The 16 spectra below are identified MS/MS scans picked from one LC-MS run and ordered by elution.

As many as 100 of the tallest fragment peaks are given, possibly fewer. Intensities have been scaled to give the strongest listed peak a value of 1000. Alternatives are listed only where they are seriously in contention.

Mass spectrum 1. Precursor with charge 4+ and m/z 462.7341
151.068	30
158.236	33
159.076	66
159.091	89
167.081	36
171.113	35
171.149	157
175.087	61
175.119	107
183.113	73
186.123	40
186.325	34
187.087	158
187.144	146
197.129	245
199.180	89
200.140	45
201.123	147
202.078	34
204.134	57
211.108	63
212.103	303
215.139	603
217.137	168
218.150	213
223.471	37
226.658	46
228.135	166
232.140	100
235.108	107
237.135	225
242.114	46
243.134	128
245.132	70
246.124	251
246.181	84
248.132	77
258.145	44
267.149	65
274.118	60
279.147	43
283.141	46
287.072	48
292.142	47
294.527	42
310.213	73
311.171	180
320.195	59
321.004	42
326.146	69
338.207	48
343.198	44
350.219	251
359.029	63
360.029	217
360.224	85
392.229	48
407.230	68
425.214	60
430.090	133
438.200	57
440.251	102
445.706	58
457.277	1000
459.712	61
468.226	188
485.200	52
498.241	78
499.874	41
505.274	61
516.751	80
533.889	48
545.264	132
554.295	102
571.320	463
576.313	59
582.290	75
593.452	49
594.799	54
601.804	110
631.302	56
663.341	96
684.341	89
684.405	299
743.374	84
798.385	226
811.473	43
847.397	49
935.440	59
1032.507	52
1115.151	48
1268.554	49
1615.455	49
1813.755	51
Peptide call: SWTGTIIGPHNSVHEGR - near certain, 99%
Interpreted peaks:
ion	m/z
imm(W)	159.09
y1	175.12
y2	232.14
a2	246.12
b2	274.12
y8-NH3²⁺	459.71
y8²⁺	468.23
y4	498.24
y9²⁺	516.75
y10²⁺	545.26
y11²⁺	601.80
y6	684.34
y7	798.39
y8	935.44

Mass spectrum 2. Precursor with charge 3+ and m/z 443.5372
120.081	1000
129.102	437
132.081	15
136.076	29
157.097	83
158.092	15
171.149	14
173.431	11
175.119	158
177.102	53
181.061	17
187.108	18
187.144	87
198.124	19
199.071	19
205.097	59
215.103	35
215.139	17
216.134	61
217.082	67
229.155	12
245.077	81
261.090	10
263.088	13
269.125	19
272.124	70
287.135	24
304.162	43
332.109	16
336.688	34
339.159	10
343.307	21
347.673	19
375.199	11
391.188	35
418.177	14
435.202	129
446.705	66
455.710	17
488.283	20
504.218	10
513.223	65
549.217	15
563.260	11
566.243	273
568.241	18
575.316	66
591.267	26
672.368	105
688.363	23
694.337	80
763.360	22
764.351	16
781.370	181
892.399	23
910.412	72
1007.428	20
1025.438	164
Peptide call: FGVDESKMMER - near certain, 99%
Interpreted peaks:
ion	m/z
imm(F)	120.08
internal GV-CO	129.10
internal GV	157.10
y1-NH3	158.09
y1	175.12
a2	177.10
internal VD-CO	187.11
internal SK-H2O	198.12
internal ES-H2O	199.07
b2	205.10
internal VD	215.10
internal SK	216.13
internal ES	217.08
internal DE	245.08
internal ME	261.09
internal MM	263.09
internal GVD	272.12
y2-NH3	287.14
b3	304.16
internal DES	332.11
y5-NH3²⁺	339.16
y5²⁺	347.67
y6²⁺	391.19
y3-NH3	418.18
y3	435.20
y7-H2O²⁺	446.71
y7²⁺	455.71
b9-H2O²⁺	504.22
b9²⁺	513.22
y4-NH3	549.22
y4	566.24
y10²⁺	591.27
y5	694.34
b7	763.36
y6	781.37
y7-H2O	892.40
y7	910.41
b9-H2O	1007.43
b9	1025.44

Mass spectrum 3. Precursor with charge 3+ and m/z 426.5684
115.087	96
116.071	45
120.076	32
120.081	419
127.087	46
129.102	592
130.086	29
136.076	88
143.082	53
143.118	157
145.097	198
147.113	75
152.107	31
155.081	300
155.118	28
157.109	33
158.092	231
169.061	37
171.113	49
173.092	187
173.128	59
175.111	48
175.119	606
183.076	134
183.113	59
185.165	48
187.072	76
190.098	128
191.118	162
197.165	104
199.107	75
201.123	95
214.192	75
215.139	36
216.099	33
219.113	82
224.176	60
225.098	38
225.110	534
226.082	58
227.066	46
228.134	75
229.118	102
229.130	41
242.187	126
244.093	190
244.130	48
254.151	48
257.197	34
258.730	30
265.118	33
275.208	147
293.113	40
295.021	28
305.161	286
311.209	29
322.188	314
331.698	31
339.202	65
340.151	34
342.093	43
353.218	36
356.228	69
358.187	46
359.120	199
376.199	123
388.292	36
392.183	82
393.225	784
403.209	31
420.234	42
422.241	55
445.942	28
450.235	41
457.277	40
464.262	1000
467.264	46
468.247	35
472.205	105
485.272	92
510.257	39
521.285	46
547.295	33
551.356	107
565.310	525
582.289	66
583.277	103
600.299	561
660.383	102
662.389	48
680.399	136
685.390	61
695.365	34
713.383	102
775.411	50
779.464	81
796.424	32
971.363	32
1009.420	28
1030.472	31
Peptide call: KLNEDLTAAFR - near certain, 99%
Interpreted peaks:
ion	m/z
internal AA-CO	115.09
imm(F)	120.08
internal AA	143.08
internal TA-CO	145.10
internal TA-H2O	155.08
y1-H2O	157.11
y1-NH3	158.09
internal TA	173.09
y1	175.12
internal AF-CO	191.12
internal DL-CO	201.12
a2	214.19
internal LT	215.14
internal NE-CO	216.10
internal AF	219.11
b2-H2O	224.18
internal NE-H2O	226.08
internal LN	228.13
internal DL	229.12
b2	242.19
internal NE	244.09
internal TAA	244.13
y2-NH3	305.16
y2	322.19
b3-NH3	339.20
b3	356.23
internal NED	359.12
y3-NH3	376.20
y3	393.23
a4	457.28
y4	464.26
b4-H2O	467.26
b4-NH3	468.25
internal LNED	472.21
b4	485.27
y5-H2O	547.30
y5	565.31
b5-H2O	582.29
b5-NH3	583.28
b5	600.30
y6-H2O	660.38
a6	685.39
b6	713.38
y7-H2O	775.41
b7-H2O	796.42

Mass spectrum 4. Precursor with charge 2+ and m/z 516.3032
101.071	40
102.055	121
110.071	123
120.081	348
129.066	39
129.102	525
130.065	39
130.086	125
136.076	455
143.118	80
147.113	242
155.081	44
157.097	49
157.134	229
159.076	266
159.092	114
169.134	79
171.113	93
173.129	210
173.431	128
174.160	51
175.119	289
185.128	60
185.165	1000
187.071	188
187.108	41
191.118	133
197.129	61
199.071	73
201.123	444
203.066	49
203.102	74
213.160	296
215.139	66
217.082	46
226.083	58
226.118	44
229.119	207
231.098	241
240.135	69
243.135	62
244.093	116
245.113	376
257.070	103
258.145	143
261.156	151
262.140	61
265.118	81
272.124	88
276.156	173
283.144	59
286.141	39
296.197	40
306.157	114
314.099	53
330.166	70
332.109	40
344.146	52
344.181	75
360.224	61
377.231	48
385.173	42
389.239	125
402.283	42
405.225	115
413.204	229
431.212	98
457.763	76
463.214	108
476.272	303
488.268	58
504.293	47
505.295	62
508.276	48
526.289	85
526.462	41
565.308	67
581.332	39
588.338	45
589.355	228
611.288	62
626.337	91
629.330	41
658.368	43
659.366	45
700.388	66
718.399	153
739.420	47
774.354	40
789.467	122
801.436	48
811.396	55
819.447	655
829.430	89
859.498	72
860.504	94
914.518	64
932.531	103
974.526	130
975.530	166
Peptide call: VLTEISIEK - near certain, 99%
Interpreted peaks:
ion	m/z
imm(E)	102.06
y1-H2O	129.10
y1-NH3	130.09
y1	147.11
a2	185.17
b2	213.16
y2-H2O	258.15
y2	276.16
b3-H2O	296.20
internal EIS	330.17
internal LTE	344.18
y3	389.24
internal TEIS	431.21
y8-H2O²⁺	457.76
y4	476.27
y5	589.36
y6-H2O	700.39
y6	718.40
y7-H2O	801.44
y7	819.45
y8-H2O	914.52
y8	932.53

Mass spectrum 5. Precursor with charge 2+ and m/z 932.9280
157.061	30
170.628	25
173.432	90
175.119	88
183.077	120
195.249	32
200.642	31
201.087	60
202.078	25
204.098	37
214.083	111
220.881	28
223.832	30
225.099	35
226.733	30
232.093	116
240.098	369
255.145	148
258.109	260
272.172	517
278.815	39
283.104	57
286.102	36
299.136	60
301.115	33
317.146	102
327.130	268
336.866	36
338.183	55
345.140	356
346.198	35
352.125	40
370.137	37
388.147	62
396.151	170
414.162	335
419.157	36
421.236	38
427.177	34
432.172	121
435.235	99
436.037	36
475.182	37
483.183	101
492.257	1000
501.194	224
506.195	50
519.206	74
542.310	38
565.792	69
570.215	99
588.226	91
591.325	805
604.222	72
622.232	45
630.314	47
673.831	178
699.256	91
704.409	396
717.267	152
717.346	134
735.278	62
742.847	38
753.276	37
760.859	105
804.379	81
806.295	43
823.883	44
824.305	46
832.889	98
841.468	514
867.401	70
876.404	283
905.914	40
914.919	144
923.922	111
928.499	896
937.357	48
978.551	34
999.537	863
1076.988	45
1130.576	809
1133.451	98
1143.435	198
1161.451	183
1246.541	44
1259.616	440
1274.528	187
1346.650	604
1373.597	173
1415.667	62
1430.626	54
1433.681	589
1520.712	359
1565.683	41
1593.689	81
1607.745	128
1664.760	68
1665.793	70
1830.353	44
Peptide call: [Acetyl]-ASGSSSSEMASHIVGYPR - near certain, 99%
Interpreted peaks:
ion	m/z
y1	175.12
b2-H2O	183.08
b2	201.09
internal SGS-H2O	214.08
internal SH	225.10
internal SGS	232.09
b3-H2O	240.10
y2-NH3	255.15
b3	258.11
y2	272.17
a4	317.15
b4-H2O	327.13
internal SHI	338.18
b4	345.14
b5-H2O	414.16
internal SEMA	419.16
internal MASH	427.18
b5	432.17
y3	435.24
y4	492.26
b6-H2O	501.19
b6	519.21
y10²⁺	565.79
b7-H2O	588.23
y5	591.33
y11²⁺	630.31
y12²⁺	673.83
y6	704.41
b8-H2O	717.27
y13²⁺	717.35
b8	735.28
y14²⁺	760.86
y15²⁺	804.38
y16-H2O²⁺	823.88
y16²⁺	832.89
y7	841.47
y17-H2O²⁺	867.40
y17²⁺	876.40
precursor-H2O²⁺	923.92
y8	928.50
b10	937.36
y9	999.54
y10	1130.58
a12	1133.45
b12-H2O	1143.44
b12	1161.45
a13	1246.54
y11	1259.62
b13	1274.53
y12	1346.65
b14	1373.60
y13-H2O	1415.67
b15	1430.63
y13	1433.68
y14	1520.71
a16	1565.68
b16	1593.69
y15	1607.75
y16	1664.76

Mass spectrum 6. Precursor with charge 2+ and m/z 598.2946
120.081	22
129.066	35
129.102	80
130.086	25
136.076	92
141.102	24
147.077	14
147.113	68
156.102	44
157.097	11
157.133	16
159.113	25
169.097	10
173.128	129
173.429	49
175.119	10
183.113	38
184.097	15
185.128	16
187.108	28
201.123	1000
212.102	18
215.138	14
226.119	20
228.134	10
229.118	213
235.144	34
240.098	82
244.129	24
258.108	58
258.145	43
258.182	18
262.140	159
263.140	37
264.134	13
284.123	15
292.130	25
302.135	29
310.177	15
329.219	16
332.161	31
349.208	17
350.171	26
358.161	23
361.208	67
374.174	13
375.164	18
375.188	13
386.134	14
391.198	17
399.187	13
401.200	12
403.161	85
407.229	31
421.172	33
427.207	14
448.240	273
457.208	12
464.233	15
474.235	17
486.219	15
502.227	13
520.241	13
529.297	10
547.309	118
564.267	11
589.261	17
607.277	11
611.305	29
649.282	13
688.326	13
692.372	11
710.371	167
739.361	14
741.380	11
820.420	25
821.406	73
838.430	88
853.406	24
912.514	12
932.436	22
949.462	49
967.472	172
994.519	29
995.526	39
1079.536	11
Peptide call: DIEQYVSVDK - near certain, 99%
Interpreted peaks:
ion	m/z
y1-H2O	129.10
y1-NH3	130.09
imm(Y)	136.08
y1	147.11
internal VS-CO	159.11
internal VS-H2O	169.10
internal VS	187.11
a2	201.12
b2	229.12
internal YV-CO	235.14
internal EQ-H2O	240.10
y2-H2O	244.13
internal EQ	258.11
y2	262.14
internal YV	263.14
internal QY-CO	264.13
internal SVD-H2O	284.12
internal QY	292.13
internal SVD	302.14
internal YVS-H2O	332.16
internal YVS	350.17
b3	358.16
y3	361.21
internal QYV	391.20
internal VSVD	401.20
internal EQY-H2O	403.16
internal EQY	421.17
y4	448.24
b4	486.22
internal EQYV	520.24
y5-H2O	529.30
y5	547.31
b5	649.28
y6	710.37
y7-H2O	820.42
y7-NH3	821.41
y7	838.43
y8-H2O	949.46
y8	967.47

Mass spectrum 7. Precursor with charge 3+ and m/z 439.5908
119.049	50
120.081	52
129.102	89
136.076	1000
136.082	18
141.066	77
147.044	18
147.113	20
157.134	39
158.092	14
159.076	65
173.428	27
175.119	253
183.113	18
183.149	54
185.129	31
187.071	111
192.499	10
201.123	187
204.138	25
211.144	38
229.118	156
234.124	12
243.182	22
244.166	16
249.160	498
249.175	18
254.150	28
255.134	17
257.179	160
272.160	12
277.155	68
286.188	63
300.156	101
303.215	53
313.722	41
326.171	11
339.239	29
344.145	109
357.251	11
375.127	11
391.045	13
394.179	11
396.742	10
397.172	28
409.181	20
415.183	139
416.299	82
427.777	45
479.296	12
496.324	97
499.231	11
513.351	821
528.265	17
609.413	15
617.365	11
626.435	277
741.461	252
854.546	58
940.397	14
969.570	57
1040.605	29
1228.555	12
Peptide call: YIADLDIPIKR - near certain, 99%
Interpreted peaks:
ion	m/z
imm(Y)	136.08
internal IA-CO	157.13
y1-NH3	158.09
internal AD-CO	159.08
y1	175.12
internal IP-CO	183.15
internal IA	185.13
internal AD	187.07
internal DL-CO	201.12
internal IP	211.14
internal DL	229.12
a2	249.16
y4²⁺	257.18
b2	277.16
y2-NH3	286.19
internal IAD	300.16
y2	303.22
y5²⁺	313.72
internal DIP	326.17
internal PIK	339.24
internal DLD	344.15
internal ADLD	415.18
y3	416.30
y7²⁺	427.78
y4-NH3	496.32
y4	513.35
y5-NH3	609.41
y5	626.44
y6	741.46
y7	854.55
y8	969.57
y9	1040.61

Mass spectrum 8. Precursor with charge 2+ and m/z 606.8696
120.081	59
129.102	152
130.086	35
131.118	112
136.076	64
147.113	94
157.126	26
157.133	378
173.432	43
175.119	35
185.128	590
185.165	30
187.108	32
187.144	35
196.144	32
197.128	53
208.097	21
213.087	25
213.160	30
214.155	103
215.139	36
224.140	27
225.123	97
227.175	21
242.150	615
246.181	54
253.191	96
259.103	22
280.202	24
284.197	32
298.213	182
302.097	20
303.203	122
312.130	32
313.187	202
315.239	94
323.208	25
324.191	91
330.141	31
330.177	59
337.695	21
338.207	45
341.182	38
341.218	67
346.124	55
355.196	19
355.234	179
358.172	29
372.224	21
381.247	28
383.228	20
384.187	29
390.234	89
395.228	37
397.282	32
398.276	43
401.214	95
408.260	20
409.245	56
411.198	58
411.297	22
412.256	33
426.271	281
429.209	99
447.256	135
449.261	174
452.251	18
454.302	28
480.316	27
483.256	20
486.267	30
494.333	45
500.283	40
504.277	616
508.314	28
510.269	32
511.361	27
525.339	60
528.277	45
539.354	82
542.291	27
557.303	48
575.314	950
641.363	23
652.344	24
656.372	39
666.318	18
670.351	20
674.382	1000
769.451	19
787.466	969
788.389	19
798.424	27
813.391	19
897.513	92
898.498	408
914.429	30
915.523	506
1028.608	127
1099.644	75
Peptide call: LAIQLVAGGSGVK - near certain, 99%
Interpreted peaks:
ion	m/z
y1-H2O	129.10
y1-NH3	130.09
y1	147.11
a2	157.13
b2	185.13
internal LV-CO	185.17
internal LV	213.16
internal IQ-CO	214.16
internal IQ	242.15
y2	246.18
internal GGSG	259.10
b3-H2O	280.20
internal LVA	284.20
b3	298.21
y3	303.20
internal AIQ	313.19
y8²⁺	337.70
internal QLV	341.22
internal IQL	355.23
y4-H2O	372.22
y4	390.23
a4	398.28
b4-H2O	408.26
b4-NH3	409.25
internal QLVA	412.26
b4	426.27
y5	447.26
y10-H2O²⁺	449.26
internal IQLV	454.30
y6-H2O	486.27
y6	504.28
a5	511.36
b5	539.35
y7-H2O	557.30
y7	575.31
y8-H2O	656.37
y8	674.38
y9-H2O	769.45
y9	787.47
y10-H2O	897.51
y10-NH3	898.50
y10	915.52
y11	1028.61
y12	1099.64

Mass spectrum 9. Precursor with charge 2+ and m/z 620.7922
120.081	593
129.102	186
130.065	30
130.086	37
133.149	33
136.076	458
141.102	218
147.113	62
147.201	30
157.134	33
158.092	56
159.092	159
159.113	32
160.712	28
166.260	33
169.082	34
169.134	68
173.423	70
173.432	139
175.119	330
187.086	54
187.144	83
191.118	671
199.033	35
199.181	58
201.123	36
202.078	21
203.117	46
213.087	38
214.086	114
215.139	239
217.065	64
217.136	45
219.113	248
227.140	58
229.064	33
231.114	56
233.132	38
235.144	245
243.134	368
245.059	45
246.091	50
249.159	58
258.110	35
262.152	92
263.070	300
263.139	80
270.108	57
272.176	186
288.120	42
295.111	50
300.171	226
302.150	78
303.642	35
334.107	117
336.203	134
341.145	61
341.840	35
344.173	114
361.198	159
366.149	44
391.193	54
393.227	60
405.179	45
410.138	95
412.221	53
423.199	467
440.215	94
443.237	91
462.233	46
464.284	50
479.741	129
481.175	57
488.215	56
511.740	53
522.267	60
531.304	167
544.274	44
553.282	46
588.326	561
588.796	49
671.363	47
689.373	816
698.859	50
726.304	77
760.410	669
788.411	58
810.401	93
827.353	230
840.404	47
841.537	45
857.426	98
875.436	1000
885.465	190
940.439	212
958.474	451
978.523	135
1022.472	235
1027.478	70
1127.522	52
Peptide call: AFM[Oxidation]DATGGLWR - near certain, 99%
Interpreted peaks:
ion	m/z
imm(F)	120.08
y1-NH3	158.09
imm(W)	159.09
y1	175.12
a2	191.12
b2	219.11
internal M[Oxidation]D	263.07
internal DAT-H2O	270.11
internal LW-CO	272.18
internal DAT	288.12
internal FM[Oxidation]	295.11
internal LW	300.17
b3-CH4SO	302.15
internal M[Oxidation]DA	334.11
y2-NH3	344.17
y2	361.20
b3	366.15
internal FM[Oxidation]D	410.14
y9-CH4SO²⁺	479.74
b4	481.18
b5-CH4SO	488.22
y9²⁺	511.74
y4	531.30
y5	588.33
precursor-CH4SO²⁺	588.80
y6-H2O	671.36
y6	689.37
y7	760.41
y8-H2O	857.43
y8	875.44
y9-CH4SO	958.47
y9	1022.47

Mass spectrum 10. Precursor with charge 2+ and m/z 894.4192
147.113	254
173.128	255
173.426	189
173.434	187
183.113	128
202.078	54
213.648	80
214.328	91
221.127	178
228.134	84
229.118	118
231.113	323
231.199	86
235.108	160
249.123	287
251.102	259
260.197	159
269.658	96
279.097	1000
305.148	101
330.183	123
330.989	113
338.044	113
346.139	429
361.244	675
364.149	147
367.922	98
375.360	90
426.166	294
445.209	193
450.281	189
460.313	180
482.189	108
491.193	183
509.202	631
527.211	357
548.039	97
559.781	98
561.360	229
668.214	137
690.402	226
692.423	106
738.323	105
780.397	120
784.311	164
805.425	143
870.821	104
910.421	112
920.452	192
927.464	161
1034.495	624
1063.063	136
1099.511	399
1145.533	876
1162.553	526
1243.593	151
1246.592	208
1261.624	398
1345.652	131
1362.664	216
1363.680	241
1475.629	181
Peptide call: YDFTVQNDDETVTLK - near certain, 99%
Interpreted peaks:
ion	m/z
y1	147.11
internal FT-CO	221.13
internal VQ	228.13
internal FT-H2O	231.11
internal FT	249.12
a2	251.10
y2	260.20
b2	279.10
internal DFT-H2O	346.14
y3	361.24
internal DFT	364.15
b3	426.17
y4	460.31
b4-H2O	509.20
b4	527.21
y5	561.36
y6	690.40
y7	805.43
y8	920.45
y9	1034.50
y10-NH3	1145.53
y10	1162.55
y11	1261.62
y12-NH3	1345.65
y12	1362.66

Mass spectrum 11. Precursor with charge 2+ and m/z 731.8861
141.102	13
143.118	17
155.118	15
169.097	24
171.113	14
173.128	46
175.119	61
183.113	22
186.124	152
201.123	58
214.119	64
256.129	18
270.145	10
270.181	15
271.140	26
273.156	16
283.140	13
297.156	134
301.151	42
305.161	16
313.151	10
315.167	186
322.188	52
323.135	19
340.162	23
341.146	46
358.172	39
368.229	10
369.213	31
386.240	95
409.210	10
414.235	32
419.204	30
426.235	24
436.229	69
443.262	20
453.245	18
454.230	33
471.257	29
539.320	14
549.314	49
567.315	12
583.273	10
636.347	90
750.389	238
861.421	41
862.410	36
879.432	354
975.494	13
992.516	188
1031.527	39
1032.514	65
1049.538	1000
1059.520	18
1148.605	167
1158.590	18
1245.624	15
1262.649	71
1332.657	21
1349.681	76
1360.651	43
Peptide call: ISNVGLENSLNFR - near certain, 99%
Interpreted peaks:
ion	m/z
internal GL-CO	143.12
internal GL	171.11
a2	173.13
y1	175.12
b2-H2O	183.11
internal NV-CO	186.12
b2	201.12
internal NV	214.12
internal VGL	270.18
internal NVG	271.14
internal SNV-H2O	283.14
b3-H2O	297.16
internal SNV	301.15
y2-NH3	305.16
b3	315.17
y2	322.19
internal SNVG	358.17
a4	386.24
b4	414.24
y3-NH3	419.20
y3	436.23
a5	443.26
b5-H2O	453.25
b5-NH3	454.23
b5	471.26
y4	549.31
b6-NH3	567.32
y5	636.35
y6	750.39
y7-H2O	861.42
y7-NH3	862.41
y7	879.43
y8-NH3	975.49
y8	992.52
y9-H2O	1031.53
y9-NH3	1032.51
y9	1049.54
y10	1148.61
y11-NH3	1245.62
y11	1262.65
y12-NH3	1332.66
y12	1349.68

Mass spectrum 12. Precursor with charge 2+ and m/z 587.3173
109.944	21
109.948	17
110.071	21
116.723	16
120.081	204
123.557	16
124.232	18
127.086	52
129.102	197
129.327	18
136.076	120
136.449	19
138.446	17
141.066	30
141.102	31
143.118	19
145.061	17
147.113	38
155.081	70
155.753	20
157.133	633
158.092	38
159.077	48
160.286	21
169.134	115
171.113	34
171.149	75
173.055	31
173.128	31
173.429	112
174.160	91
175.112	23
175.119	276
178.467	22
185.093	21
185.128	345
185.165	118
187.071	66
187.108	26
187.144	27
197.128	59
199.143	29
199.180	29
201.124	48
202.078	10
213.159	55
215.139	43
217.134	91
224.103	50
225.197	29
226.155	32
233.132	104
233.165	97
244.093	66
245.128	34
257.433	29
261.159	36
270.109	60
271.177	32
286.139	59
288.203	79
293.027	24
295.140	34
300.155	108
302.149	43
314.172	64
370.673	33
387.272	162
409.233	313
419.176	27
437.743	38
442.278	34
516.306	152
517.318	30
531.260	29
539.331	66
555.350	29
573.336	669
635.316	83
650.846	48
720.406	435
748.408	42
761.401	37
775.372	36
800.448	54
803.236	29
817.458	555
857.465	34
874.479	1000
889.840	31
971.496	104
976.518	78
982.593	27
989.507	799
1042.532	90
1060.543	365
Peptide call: LADGPFGEVLR - near certain, 99%
Interpreted peaks:
ion	m/z
imm(F)	120.08
internal GP-CO	127.09
internal DG-CO	145.06
internal GP	155.08
a2	157.13
y1-NH3	158.09
internal AD-CO	159.08
internal DG	173.06
y1	175.12
b2	185.13
internal VL-CO	185.17
internal AD	187.07
internal VL	213.16
internal PF-CO	217.13
internal ADG	244.09
internal PF	245.13
internal DGP	270.11
y2-NH3	271.18
internal GEV	286.14
y2	288.20
b3	300.16
internal GPF	302.15
y3	387.27
y7²⁺	409.23
y8²⁺	437.74
y5	573.34
y6	720.41
y7	817.46
y8	874.48
y9-H2O	971.50
y9	989.51
y10-H2O	1042.53
y10	1060.54

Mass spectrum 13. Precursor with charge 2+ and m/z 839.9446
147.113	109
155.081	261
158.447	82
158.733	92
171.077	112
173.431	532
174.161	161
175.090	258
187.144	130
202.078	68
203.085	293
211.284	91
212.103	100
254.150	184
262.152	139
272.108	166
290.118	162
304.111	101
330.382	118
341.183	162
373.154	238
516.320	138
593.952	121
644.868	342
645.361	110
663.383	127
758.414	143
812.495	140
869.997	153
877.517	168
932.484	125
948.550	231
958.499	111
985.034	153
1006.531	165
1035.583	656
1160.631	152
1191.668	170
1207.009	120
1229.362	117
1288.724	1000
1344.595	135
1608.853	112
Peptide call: MASTPGVSATLFNALAK - near certain, 99%
Interpreted peaks:
ion	m/z
y1	147.11
internal PG	155.08
a2	175.09
b2	203.09
internal PGV	254.15
b3-H2O	272.11
b3	290.12
internal PGVS	341.18
b4-H2O	373.15
y5	516.32
y13²⁺	644.87
y6	663.38
y8	877.52
y9	948.55
y10	1035.58
y12	1191.67
y13	1288.72

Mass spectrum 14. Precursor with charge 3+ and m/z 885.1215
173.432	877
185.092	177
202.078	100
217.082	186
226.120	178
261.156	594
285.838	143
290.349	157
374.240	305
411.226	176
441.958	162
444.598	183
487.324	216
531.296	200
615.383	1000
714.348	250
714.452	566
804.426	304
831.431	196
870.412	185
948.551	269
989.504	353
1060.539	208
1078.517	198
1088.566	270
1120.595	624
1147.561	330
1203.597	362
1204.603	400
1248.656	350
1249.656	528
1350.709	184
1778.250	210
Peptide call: GSLDGFKVNAVDTTGAGDSFVGALLNK - very likely, 90%
Interpreted peaks:
ion	m/z
internal DT	217.08
y2	261.16
y3	374.24
y4	487.32
y6	615.38
y7	714.45
b8	804.43
y9	948.55
b10	989.50
b11	1088.57
y11	1120.60
b12	1203.60
b12 iso1	1204.60
y13	1248.66
y13 iso1	1249.66

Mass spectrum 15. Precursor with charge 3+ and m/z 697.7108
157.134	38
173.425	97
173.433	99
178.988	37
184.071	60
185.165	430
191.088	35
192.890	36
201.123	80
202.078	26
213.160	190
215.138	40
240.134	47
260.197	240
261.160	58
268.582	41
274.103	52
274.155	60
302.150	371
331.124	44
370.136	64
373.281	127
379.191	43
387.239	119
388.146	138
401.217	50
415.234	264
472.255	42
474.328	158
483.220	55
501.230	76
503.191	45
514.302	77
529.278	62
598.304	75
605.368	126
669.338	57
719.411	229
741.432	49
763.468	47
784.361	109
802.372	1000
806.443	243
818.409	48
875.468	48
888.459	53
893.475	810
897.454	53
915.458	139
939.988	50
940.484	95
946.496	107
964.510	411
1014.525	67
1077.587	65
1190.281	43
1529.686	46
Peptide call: VLPGFLGGSADLASSNMTLLK - near certain, 99%
Interpreted peaks:
ion	m/z
a2	185.17
b2	213.16
internal TL	215.14
y2	260.20
internal FL	261.16
internal SAD	274.10
internal PGF	302.15
internal GSAD	331.12
y3	373.28
internal LPGF	415.23
internal PGFLG	472.26
y4	474.33
b5	514.30
internal PGFLGG	529.28
y5	605.37
y6	719.41
b8	741.43
y7	806.44
y8-H2O	875.47
y8	893.48
y19²⁺	939.99
y19²⁺ iso1	940.48
y9-H2O	946.50
y9	964.51
b11	1014.53
y10	1077.59

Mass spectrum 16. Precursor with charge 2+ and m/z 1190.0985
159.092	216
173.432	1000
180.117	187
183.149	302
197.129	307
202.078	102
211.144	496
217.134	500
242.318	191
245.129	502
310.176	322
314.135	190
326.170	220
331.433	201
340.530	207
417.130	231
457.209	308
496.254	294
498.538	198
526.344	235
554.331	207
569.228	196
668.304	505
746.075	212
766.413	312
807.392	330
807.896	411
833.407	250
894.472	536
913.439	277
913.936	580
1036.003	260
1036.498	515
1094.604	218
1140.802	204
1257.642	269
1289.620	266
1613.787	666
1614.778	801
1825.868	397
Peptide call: IPVPFPDPSGDYTVLIGDWYK - very likely, 90%
Interpreted peaks:
ion	m/z
imm(W)	159.09
a2	183.15
b2	211.14
y2	310.18
internal PFPD	457.21
y3	496.25
b5	554.33
y5	668.30
b7	766.41
y14²⁺	807.39
y14²⁺ iso1	807.90
y7	894.47
y16²⁺	913.44
y16²⁺ iso1	913.94
y10	1257.64
y14	1613.79
y14 iso1	1614.78
y16	1825.87

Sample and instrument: Salmon, beef fat and beetroot were mixed in 20% steps (21 mixtures), cooked repeatedly in ceramic vessels and the charred foodcrust was sampled after the 1st, 5th and 9th cooking and after 52 days of burial. Proteomics tested how well the recovered proteins reflect the food input. This deposit holds a few food reference runs and a foodcrust run. Proteolysis: trypsin. Instrument used: Orbitrap Fusion. Fragmentation used: HCD.